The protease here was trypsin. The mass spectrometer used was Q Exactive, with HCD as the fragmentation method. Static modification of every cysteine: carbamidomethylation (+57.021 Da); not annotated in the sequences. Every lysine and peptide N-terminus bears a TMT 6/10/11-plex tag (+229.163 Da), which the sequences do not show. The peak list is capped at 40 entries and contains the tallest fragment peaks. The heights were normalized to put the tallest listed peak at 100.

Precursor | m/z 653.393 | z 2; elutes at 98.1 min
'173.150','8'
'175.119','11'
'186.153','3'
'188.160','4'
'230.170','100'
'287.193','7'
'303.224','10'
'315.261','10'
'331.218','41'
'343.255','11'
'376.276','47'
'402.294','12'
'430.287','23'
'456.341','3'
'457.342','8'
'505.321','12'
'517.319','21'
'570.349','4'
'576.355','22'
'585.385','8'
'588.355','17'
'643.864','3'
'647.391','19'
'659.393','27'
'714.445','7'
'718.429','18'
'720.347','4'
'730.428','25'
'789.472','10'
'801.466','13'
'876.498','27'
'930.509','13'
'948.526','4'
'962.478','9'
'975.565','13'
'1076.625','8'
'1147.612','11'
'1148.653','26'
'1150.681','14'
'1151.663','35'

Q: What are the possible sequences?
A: TVSAAAAEK
Match confidence: 99%
Close rivals: nothing close

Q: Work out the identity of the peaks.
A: tag ion (230.170), a1 (303.224), b1 (331.218), y1 (376.276), a2 (402.294), b2 (430.287), y2 (505.321), b3 (517.319), b4-H2O (570.349), y3 (576.355), b4 (588.355), y4 (647.391), b5 (659.393), y5 (718.429), b6 (730.428), y6 (789.472), b7 (801.466), y7 (876.498), b8 (930.509), y8 (975.565)